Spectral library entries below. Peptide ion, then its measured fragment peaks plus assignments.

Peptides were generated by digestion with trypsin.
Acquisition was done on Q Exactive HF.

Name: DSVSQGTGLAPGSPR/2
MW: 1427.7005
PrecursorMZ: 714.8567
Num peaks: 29
101.006 68
115.022 224
129.102 87
134.993 325
144.048 106
160.043 555
166.965 376
175.119 213 y1
178.053 490
192.016 389
203.066 63 b2
210.026 747
216.100 53 internal-SQ
217.219 167
220.063 83
244.739 70
254.320 60
255.145 64 y2-17
272.172 96 y2
284.124 199 b3-18
328.016 332
379.479 72
513.279 999 y5
584.311 342 y6
691.969 79
754.420 342 y8
855.473 122 y9
912.493 668 y10
1230.505 101
Confidence in the match: 0.99

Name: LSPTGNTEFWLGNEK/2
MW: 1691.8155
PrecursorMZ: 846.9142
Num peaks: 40
102.055 276 E immonium
110.072 406
120.081 771 F immonium
129.102 507 y1-18
130.087 324 y1-17
136.076 214
147.113 397 y1
171.113 611
173.129 284 a2
187.108 312
199.107 379
201.123 270 b2
216.099 334
218.150 304
228.135 241
229.118 284
258.145 277 y2-18
285.155 213 internal-LGN
289.187 218
301.118 242
311.146 362
314.171 299
344.145 308
386.203 208
390.195 317 y3
403.229 522
429.199 557
443.213 270
447.220 968 y4
487.252 237
516.312 276
551.258 308
560.307 759 y5
663.379 350
673.330 425
746.378 421 y6
779.368 899
878.435 999
893.448 529 y7
1154.570 309
Confidence in the match: 0.99